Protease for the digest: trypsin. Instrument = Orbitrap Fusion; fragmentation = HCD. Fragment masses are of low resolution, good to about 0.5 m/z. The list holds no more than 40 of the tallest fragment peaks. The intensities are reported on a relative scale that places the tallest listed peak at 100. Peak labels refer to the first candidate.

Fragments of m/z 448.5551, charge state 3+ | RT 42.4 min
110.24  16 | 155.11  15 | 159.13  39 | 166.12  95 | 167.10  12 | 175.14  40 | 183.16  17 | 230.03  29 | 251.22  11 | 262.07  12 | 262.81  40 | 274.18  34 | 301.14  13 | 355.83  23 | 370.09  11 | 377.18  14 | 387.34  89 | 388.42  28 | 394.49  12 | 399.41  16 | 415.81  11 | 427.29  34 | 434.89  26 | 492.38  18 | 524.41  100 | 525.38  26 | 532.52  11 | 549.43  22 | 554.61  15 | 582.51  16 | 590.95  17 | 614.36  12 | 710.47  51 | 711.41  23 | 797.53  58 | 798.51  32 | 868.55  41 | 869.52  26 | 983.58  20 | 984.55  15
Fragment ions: 175.14 is y_1 +R; 387.34 is y_3 +LV; 524.41 is y_4 +H; 262.81 is y_4++; 710.47 is y_5 +W; 355.83 is y_5++; 797.53 is y_6 +S; 399.41 is y_6++; 868.55 is y_7 +A; 434.89 is y_7++; 983.58 is y_8 +D; 492.38 is y_8++; 549.43 is y_9++ +N; 415.81 is y_10+++ +M(ox); 274.18 is y_2 or b_5++; 110.24 is H immonium; 159.13 is W immonium; 388.42 is y_3 13C; 525.38 is y_4 13C; 711.41 is y_5 13C; 798.51 is y_6 13C; 869.52 is y_7 13C; 984.55 is y_8 13C
Proposed peptides:
1. VM(ox)NDASWHLVR 99%
Elemental formula: C58H90N18O17S | Theoretical neutral mass: 1342.6452 Da | Cleavage: one end was not made by the enzyme | Order not fixed by the main ion series: L9-V10